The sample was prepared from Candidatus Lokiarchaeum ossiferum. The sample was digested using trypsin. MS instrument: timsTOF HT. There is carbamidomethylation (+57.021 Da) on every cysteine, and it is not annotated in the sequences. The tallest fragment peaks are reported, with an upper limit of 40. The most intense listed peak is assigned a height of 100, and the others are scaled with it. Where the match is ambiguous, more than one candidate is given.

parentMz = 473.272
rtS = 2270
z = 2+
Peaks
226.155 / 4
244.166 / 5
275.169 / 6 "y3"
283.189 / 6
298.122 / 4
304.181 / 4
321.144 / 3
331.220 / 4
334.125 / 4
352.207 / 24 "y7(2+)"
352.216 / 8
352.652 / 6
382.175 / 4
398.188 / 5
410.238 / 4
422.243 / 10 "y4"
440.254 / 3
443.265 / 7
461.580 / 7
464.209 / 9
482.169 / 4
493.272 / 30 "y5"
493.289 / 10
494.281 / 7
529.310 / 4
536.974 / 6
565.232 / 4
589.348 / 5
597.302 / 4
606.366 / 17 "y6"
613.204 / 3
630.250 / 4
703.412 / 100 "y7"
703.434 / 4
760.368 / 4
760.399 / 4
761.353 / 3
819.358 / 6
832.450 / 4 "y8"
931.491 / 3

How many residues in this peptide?
A total of 9 residues.

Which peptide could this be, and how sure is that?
{"IEPIAFGAK": 0.99}

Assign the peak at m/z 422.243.
The peak at m/z 422.243 is assigned to y4, which represents the last 4 residues (FGAK), charge 1+.

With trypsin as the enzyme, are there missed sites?
The peptide contains none.